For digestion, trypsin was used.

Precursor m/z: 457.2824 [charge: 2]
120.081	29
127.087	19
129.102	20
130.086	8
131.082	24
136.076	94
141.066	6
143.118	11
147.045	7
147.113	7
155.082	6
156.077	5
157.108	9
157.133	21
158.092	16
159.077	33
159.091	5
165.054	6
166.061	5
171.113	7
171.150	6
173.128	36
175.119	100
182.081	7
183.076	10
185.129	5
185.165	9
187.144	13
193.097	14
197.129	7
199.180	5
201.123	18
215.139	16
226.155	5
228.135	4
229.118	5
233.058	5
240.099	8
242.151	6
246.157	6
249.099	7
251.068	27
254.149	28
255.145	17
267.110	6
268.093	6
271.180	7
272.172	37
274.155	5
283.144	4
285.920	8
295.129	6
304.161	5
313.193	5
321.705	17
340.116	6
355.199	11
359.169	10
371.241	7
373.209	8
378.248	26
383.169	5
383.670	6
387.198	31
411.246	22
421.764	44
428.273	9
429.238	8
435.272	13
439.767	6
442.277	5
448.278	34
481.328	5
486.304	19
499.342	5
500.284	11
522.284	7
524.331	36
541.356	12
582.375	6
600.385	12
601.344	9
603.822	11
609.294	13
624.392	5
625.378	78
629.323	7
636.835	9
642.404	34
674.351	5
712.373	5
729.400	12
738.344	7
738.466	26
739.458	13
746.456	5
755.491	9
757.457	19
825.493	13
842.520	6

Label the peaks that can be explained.
  175.119 y1
  272.172 y2
  428.273 y3
  541.356 y4
  271.180 y4++
  755.491 y6
  378.248 y6++
  842.520 y7
  421.764 y7++
  159.077 b2
  373.209 b4
  157.108 y1-H2O
  158.092 y1-NH3
  255.145 y2-NH3
  411.246 y3-NH3
  524.331 y4-NH3
  738.466 y6-NH3
  825.493 y7-NH3
  141.066 b2-H2O
  254.149 b3-H2O
  355.199 b4-H2O
  131.082 a2
  448.278 prec-H2O++
  173.128 internal SL-CO
  187.144 internal LT-CO
  197.129 internal LT-H2O
  201.123 internal SL
  215.139 internal LT
  371.241 internal TIR

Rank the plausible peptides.
1. ASLTIRPR (prob. 99%)

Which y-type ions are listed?
y1, y2, y3, y4, y6 and y7.

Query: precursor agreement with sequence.
Referenced to the computed m/z of 457.2825, the error is -0.3 ppm.